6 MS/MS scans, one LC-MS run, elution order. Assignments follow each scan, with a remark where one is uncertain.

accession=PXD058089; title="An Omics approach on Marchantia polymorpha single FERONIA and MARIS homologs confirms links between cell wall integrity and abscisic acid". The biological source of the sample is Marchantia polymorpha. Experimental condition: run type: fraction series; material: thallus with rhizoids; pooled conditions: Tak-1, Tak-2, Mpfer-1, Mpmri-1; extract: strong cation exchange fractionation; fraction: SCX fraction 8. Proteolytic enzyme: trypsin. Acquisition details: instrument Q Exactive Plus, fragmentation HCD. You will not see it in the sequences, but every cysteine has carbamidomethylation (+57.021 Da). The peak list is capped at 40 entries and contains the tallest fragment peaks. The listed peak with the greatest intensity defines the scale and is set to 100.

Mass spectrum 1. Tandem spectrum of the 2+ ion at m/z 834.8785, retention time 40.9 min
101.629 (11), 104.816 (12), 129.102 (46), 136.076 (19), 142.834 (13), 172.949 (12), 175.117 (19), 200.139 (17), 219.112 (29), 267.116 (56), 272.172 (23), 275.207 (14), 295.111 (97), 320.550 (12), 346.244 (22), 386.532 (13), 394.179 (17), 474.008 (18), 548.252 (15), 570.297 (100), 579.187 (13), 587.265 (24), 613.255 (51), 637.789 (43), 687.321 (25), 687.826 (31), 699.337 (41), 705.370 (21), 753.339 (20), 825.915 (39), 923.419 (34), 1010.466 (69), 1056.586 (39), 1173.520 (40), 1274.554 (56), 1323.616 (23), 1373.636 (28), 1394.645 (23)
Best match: YMVTYSSHEPSNPR at M+1 - 0.99
Ion assignments:
101.629 11 n/a
104.816 12 n/a
129.102 46 n/a
136.076 19 imm(Y)
142.834 13 n/a
172.949 12 n/a
175.117 19 y1
200.139 17 n/a
219.112 29 n/a
267.116 56 a2
272.172 23 y2
275.207 14 n/a
295.111 97 b2
320.550 12 n/a
346.244 22 n/a
386.532 13 n/a
394.179 17 b3
474.008 18 n/a
548.252 15 n/a
570.297 100 y5
579.187 13 n/a
587.265 24 y10++
613.255 51 n/a
637.789 43 y11++
687.321 25 y12++
687.826 31 y12++ 13C
699.337 41 y6
705.370 21 n/a
753.339 20 n/a
825.915 39 n/a
923.419 34 y8
1010.466 69 y9
1056.586 39 n/a
1173.520 40 y10
1274.554 56 y11
1323.616 23 n/a
1373.636 28 y12
1394.645 23 n/a

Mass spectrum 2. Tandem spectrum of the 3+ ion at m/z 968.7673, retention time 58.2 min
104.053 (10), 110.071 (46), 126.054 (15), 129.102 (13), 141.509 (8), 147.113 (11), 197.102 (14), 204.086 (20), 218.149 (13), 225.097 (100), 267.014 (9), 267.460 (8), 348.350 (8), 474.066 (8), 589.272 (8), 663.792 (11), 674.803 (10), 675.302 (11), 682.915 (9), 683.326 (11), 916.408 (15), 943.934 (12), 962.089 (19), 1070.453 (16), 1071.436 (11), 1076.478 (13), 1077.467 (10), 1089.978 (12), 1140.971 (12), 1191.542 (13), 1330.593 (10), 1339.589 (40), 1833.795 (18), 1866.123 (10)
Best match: HSPAETTNMTPTAVDGNTHQEEGFMAK at M+3 - 0.90
Ion assignments:
104.053 10 imm(M)
110.071 46 imm(H)
126.054 15 n/a
129.102 13 y1-H2O
141.509 8 n/a
147.113 11 y1
197.102 14 a2
204.086 20 n/a
218.149 13 y2
225.097 100 b2
267.014 9 n/a
267.460 8 n/a
348.350 8 n/a
474.066 8 n/a
589.272 8 y10++
663.792 11 n/a
674.803 10 y12++
675.302 11 y12++ 13C
682.915 9 n/a
683.326 11 n/a
916.408 15 y17++
943.934 12 n/a
962.089 19 precursor-NH3+++
1070.453 16 b10
1071.436 11 n/a
1076.478 13 y9
1077.467 10 n/a
1089.978 12 n/a
1140.971 12 n/a
1191.542 13 n/a
1330.593 10 y12-H2O
1339.589 40 b13
1833.795 18 n/a
1866.123 10 n/a

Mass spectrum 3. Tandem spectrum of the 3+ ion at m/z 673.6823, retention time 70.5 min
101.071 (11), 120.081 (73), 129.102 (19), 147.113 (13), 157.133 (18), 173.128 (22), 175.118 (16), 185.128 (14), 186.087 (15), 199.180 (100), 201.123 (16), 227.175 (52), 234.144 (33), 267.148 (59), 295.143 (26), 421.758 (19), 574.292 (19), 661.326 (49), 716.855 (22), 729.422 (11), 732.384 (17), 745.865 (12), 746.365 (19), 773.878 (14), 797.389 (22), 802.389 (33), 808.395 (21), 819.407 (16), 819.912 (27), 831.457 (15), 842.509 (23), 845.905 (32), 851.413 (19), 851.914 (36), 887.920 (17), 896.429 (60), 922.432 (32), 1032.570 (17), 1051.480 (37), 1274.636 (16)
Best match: LLTSGNGTGMEDIRPLESK at M+1 - 0.99
Ion assignments:
101.071 11 n/a
120.081 73 n/a
129.102 19 y1-H2O
147.113 13 y1
157.133 18 n/a
173.128 22 n/a
175.118 16 n/a
185.128 14 n/a
186.087 15 n/a
199.180 100 a2
201.123 16 n/a
227.175 52 b2
234.144 33 y2
267.148 59 n/a
295.143 26 n/a
421.758 19 y7++
574.292 19 n/a
661.326 49 n/a
716.855 22 y13++
729.422 11 y6
732.384 17 n/a
745.865 12 n/a
746.365 19 n/a
773.878 14 y14++
797.389 22 n/a
802.389 33 y15++
808.395 21 n/a
819.407 16 n/a
819.912 27 b16-NH3++
831.457 15 n/a
842.509 23 y7
845.905 32 y16++
851.413 19 n/a
851.914 36 n/a
887.920 17 y17-NH3++
896.429 60 y17++
922.432 32 n/a
1032.570 17 n/a
1051.480 37 n/a
1274.636 16 y11

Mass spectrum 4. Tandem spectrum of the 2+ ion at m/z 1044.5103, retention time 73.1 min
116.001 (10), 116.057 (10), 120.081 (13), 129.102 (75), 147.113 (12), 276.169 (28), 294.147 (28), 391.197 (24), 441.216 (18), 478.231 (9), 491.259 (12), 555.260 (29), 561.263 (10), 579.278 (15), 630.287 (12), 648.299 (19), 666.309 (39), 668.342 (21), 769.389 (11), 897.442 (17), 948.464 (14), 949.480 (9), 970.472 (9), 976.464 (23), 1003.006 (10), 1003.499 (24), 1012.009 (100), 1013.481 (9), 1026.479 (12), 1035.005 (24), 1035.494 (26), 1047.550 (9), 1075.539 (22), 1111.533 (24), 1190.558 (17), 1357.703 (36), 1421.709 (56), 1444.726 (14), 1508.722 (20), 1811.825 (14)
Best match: FKDSTSPNVVDQTLNFM[Oxidation]K at M+1 - 0.99
Ion assignments:
116.001 10 n/a
116.057 10 n/a
120.081 13 imm(F)
129.102 75 y1-H2O
147.113 12 y1
276.169 28 b2
294.147 28 y2
391.197 24 b3
441.216 18 y3
478.231 9 b4
491.259 12 y4-CH4SO
555.260 29 y4
561.263 10 b5-H2O
579.278 15 b5
630.287 12 n/a
648.299 19 b6-H2O
666.309 39 b6
668.342 21 y5
769.389 11 y6
897.442 17 y7
948.464 14 n/a
949.480 9 n/a
970.472 9 y17++
976.464 23 b9
1003.006 10 n/a
1003.499 24 n/a
1012.009 100 precursor-CH4SO++
1013.481 9 n/a
1026.479 12 n/a
1035.005 24 precursor-H2O++
1035.494 26 precursor-NH3++
1047.550 9 a10
1075.539 22 b10
1111.533 24 y9
1190.558 17 b11
1357.703 36 y12-CH4SO
1421.709 56 y12
1444.726 14 n/a
1508.722 20 y13
1811.825 14 y16

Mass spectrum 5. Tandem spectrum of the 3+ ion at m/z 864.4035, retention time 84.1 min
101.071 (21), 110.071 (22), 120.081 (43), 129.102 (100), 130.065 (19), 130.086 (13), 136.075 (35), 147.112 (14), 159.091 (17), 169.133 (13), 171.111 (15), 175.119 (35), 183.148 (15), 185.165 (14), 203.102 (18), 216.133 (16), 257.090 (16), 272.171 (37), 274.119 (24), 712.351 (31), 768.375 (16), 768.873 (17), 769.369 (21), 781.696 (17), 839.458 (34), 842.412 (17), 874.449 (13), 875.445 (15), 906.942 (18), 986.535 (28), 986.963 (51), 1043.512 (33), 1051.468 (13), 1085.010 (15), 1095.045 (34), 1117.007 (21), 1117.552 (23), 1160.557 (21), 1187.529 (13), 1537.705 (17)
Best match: TEQM[Oxidation]LCEFIWTRPN[Deamidated]SETIYR - 0.70
Ion assignments:
101.071 21 imm(Q)
110.071 22 n/a
120.081 43 imm(F)
129.102 100 n/a
130.065 19 n/a
130.086 13 n/a
136.075 35 imm(Y)
147.112 14 n/a
159.091 17 imm(W)
169.133 13 n/a
171.111 15 n/a
175.119 35 y1
183.148 15 n/a
185.165 14 n/a
203.102 18 a2
216.133 16 n/a
257.090 16 n/a
272.171 37 n/a
274.119 24 n/a
712.351 31 y11++
768.375 16 y6
768.873 17 n/a
769.369 21 n/a
781.696 17 n/a
839.458 34 n/a
842.412 17 y13++
874.449 13 n/a
875.445 15 n/a
906.942 18 y14++
986.535 28 n/a
986.963 51 y15++
1043.512 33 y16++
1051.468 13 n/a
1085.010 15 n/a
1095.045 34 n/a
1117.007 21 y17++
1117.552 23 n/a
1160.557 21 n/a
1187.529 13 n/a
1537.705 17 n/a

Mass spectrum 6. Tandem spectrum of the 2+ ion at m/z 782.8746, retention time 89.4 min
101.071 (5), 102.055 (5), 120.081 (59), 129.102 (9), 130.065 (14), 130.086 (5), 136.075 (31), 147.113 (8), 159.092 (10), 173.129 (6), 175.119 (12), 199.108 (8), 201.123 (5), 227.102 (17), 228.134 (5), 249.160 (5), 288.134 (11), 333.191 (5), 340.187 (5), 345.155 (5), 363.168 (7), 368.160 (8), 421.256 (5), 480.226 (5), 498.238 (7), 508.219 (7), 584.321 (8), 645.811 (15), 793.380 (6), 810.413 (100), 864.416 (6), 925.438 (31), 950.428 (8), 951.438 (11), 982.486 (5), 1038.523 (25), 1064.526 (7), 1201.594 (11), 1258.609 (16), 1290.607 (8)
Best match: GTFGYLDPEYFVR at M+1 - 0.90
Ion assignments:
101.071 5 n/a
102.055 5 imm(E)
120.081 59 imm(F)
129.102 9 n/a
130.065 14 n/a
130.086 5 n/a
136.075 31 imm(Y)
147.113 8 n/a
159.092 10 n/a
173.129 6 n/a
175.119 12 y1
199.108 8 int(PE-CO)
201.123 5 n/a
227.102 17 int(PE)
228.134 5 n/a
249.160 5 n/a
288.134 11 b3-H2O
333.191 5 n/a
340.187 5 n/a
345.155 5 b4-H2O
363.168 7 b4
368.160 8 int(FGY)
421.256 5 y3
480.226 5 n/a
498.238 7 n/a
508.219 7 b5-H2O
584.321 8 y4
645.811 15 n/a
793.380 6 y6-NH3
810.413 100 y6
864.416 6 n/a
925.438 31 y7
950.428 8 n/a
951.438 11 n/a
982.486 5 n/a
1038.523 25 y8
1064.526 7 n/a
1201.594 11 y9
1258.609 16 y10
1290.607 8 n/a